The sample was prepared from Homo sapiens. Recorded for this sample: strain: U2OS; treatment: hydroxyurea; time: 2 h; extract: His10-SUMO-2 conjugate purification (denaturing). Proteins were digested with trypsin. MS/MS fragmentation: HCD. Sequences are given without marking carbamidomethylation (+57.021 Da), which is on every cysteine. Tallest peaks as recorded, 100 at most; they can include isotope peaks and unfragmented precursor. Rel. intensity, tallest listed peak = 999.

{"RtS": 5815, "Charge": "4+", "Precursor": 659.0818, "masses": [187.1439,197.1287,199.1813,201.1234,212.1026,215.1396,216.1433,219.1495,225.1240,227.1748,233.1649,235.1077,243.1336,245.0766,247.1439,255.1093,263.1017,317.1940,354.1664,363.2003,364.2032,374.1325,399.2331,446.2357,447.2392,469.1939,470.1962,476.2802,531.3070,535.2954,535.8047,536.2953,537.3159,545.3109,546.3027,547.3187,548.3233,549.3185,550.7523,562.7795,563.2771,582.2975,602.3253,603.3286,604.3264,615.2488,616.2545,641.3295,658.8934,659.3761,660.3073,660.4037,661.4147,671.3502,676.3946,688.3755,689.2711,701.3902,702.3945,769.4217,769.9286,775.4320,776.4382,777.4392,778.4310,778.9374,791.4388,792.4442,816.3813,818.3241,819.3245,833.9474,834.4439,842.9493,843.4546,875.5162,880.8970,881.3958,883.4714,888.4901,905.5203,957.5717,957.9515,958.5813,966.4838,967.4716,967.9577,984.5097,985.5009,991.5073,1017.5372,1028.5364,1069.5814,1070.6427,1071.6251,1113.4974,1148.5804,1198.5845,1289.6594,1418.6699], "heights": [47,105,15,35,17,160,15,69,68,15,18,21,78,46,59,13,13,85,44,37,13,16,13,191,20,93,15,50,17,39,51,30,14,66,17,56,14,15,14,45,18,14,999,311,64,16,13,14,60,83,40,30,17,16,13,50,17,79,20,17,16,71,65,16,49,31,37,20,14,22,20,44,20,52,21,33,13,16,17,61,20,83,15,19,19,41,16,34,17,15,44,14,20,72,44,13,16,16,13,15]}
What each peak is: 317.1940 -> y3+, 446.2357 -> y4+, 545.3109 -> y5+, 602.3253 -> y6+, 701.3902 -> y7+, 778.4310 -> y15++, 842.9493 -> y16++, 243.1336 -> b2+, 1418.6699 -> b12+, 1198.5845 -> y12-NH3+, 769.4217 -> y15-H2O++, 833.9474 -> y16-H2O++, 991.5073 -> y19-H2O++, 225.1240 -> b2-H2O+, 354.1664 -> b3-H2O+, 469.1939 -> b4-H2O+, 818.3241 -> b7-H2O+, 957.9515 -> b17-H2O++, 215.1396 -> a2+, 201.1234 -> int. SL, 235.1077 -> int. DF-CO, 245.0766 -> int. ED, 263.1017 -> int. DF, 399.2331 -> int. RLE, 216.1433 -> a2+ M+1, 447.2392 -> y4+ M+1, 470.1962 -> b4-H2O+ M+1, 603.3286 -> y6+ M+1, 604.3264 -> y6+ M+2, 702.3945 -> y7+ M+1, 769.9286 -> y15-H2O++ M+1, 778.9374 -> y15++ M+1, 819.3245 -> b7-H2O+ M+1, 834.4439 -> y16-H2O++ M+1, 843.4546 -> y16++ M+1
Best candidate: EIEDFDSLEALRLEGNTVGVEAAR
Reliability: 99%
Mods: none; Calculated mass: 2632.2980 Da; Share of listed intensity explained: 58%; Backbone bonds with an ion: 9 of 23; Protein match: Ran GTPase-activating protein 1 (RANGAP1, P46060); Taxon: Homo sapiens; Precursor neutral mass: 2632.298 Da; Order not fixed by the main ion series: E1-I2, E3-L8, A10-R12, L13-T17, A22-R24